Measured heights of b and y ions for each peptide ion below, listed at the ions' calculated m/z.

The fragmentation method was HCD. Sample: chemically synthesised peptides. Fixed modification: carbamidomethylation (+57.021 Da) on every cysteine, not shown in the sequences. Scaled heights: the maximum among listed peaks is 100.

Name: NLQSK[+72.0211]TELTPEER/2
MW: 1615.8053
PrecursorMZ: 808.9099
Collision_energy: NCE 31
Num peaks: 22
175.119 31 y1
228.134 35 b2
304.162 25 y2
356.193 34 b3
433.204 7 y3
443.225 4 b4
530.257 100 y4
592.812 2 b10++
631.305 58 y5
631.317 58 y10++
643.341 1 b5
695.346 7 y11++
744.389 38 y6
751.888 2 y12++
873.431 31 y7
974.479 72 y8
986.515 1 b8
1087.563 1 b9
1174.595 23 y9
1261.627 62 y10
1313.658 1 b11
1389.686 18 y11

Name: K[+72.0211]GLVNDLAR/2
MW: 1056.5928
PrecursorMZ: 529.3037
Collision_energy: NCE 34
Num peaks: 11
175.119 98 y1
246.156 6 y2
258.145 53 b2
359.240 44 y3
371.229 70 b3
470.297 4 b4
474.267 14 y4
588.310 63 y5
687.378 72 y6
800.462 50 y7
857.484 100 y8

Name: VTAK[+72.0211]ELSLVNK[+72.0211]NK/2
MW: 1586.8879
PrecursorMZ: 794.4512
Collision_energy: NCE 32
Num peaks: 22
147.113 28 y1
201.123 40 b2
261.156 37 y2
272.160 69 b3
461.272 41 y3
472.277 20 b4
575.315 77 y4
601.319 31 b5
658.875 2 y10++
674.383 56 y5
694.393 1 y11++
714.403 4 b6
787.467 39 y6
801.435 2 b7
874.499 100 y7
914.519 2 b8
987.583 67 y8
1013.588 1 b9
1116.626 63 y9
1316.742 23 y10
1327.747 1 b11
1387.779 15 y11

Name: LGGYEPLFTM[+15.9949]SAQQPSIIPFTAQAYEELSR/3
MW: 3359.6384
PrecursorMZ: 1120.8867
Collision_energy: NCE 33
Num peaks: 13
171.113 20 b2
175.119 39 y1
228.134 46 b3
504.278 10 y4
706.346 10 y12++
796.384 9 y6
867.421 21 y7
877.445 13 b8
1066.516 25 y9
1167.564 14 y10
1411.656 100 b13
1411.685 100 y12
1524.769 40 y13

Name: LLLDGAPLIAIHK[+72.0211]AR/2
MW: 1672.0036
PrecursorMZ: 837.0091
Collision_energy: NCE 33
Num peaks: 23
175.119 5 y1
227.175 18 b2
246.156 3 y2
340.259 1 b3
440.772 3 y7++
446.272 5 y3
545.840 20 y9++
581.359 2 y10++
583.331 10 y4
609.870 2 y11++
667.383 2 y12++
680.398 2 b7
696.415 8 y5
723.925 2 y13++
767.452 22 y6
880.536 13 y7
993.620 5 y8
1090.673 100 y9
1090.687 100 b11
1161.710 5 y10
1218.732 16 y11
1333.759 19 y12
1446.843 10 y13

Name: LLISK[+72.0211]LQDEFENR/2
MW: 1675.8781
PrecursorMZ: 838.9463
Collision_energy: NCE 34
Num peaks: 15
175.119 36 y1
227.175 77 b2
289.162 33 y2
340.259 7 b3
418.204 10 y3
427.292 5 b4
565.273 28 y4
627.408 6 b5
694.315 49 y5
809.342 41 y6
937.401 58 y7
1050.485 89 y8
1250.601 32 y9
1337.633 100 y10
1450.717 35 y11

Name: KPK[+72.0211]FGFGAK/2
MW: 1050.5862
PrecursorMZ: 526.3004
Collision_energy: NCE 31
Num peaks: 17
147.113 90 y1
218.150 44 y2
226.155 9 b2
240.134 15 y5++
275.171 22 y3
287.173 3 b4++
422.240 14 y4
426.271 9 b3
462.253 87 y8++
479.261 24 y5
573.340 4 b4
626.330 37 y6
777.429 7 b6
826.446 25 y7
834.451 16 b7
905.488 46 b8
923.499 100 y8

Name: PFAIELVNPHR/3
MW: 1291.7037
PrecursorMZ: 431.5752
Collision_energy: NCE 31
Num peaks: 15
175.119 63 y1
205.119 28 y3++
245.128 27 b2
311.675 9 y5++
312.178 3 y2
316.166 29 b3
409.231 100 y3
429.250 16 b4
489.280 8 y8++
523.274 43 y4
524.799 7 y9++
558.292 64 b5
622.342 40 y5
671.376 17 b6
864.469 14 y7

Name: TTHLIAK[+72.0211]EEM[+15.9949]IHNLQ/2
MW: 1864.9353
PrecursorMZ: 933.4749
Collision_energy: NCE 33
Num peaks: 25
147.076 7 y1
203.103 2 b2
260.160 2 y2
340.162 100 b3
374.203 3 y3
453.246 74 b4
511.262 34 y4
566.330 28 b5
624.346 4 y5
637.367 15 b6
746.877 2 b12++
771.382 2 y6
803.898 5 b13++
832.427 4 y13++
837.483 9 b7
900.424 7 y7
966.525 7 b8
1029.467 9 y8
1095.568 7 b9
1229.583 6 y9
1242.604 6 b10
1300.620 16 y10
1355.688 3 b11
1413.704 11 y11
1526.788 5 y12